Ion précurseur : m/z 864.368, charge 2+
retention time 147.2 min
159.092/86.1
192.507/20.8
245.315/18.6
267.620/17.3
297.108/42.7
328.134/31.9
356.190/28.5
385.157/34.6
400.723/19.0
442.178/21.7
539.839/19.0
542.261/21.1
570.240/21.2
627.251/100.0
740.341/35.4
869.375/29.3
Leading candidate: C[Pyro-carbamidomethyl]ALGGQGLEVYNWYD
Assignment confidence: fair, 70%
Measured neutral mass: 1726.721 Da
Interpreted peaks: 159.092 [imm(W)] | 297.108 [y2] | 328.134 [b3] | 385.157 [b4] | 442.178 [b5] | 570.240 [b6] | 627.251 [b7] | 740.341 [b8] | 869.375 [b9]

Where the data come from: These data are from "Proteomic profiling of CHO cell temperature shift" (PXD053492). The sample analysed here came from Cricetulus griseus. Recorded for this sample: strain: CHO-K1 (monoclonal antibody producing); material: cells; medium: SFM-II; treatment: 37 °C (no shift). The proteins were cleaved with trypsin. MS2 spectra: HCD, acquired on Orbitrap Eclipse.